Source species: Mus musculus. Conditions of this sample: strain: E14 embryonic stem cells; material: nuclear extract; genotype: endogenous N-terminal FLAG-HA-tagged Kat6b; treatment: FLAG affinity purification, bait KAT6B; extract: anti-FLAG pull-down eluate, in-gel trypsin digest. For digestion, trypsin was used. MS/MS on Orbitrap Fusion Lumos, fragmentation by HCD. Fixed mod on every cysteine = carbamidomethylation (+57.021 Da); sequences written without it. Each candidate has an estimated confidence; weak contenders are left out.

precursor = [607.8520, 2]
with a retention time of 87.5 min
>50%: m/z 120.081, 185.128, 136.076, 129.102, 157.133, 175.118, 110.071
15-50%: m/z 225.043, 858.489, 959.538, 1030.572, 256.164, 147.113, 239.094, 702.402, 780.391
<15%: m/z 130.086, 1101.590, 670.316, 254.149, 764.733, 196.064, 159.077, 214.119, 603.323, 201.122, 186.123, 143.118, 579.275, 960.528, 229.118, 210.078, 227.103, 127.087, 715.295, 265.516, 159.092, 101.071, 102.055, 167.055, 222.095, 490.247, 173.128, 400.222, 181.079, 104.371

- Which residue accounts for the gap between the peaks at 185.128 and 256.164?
  Spacing 71.036 -> alanine (A), residue mass 71.037.

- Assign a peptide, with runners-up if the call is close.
  IAATGVVLDLDK, very high

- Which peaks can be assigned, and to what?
  y1 at 147.113, y4 at 490.247, y5 at 603.323, y6 at 702.402, y8 at 858.489, y9 at 959.538, y10 at 1030.572, b2 at 185.128, b3 at 256.164, y1-H2O at 129.102, y1-NH3 at 130.086, a2 at 157.133

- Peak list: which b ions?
  b2 and b3.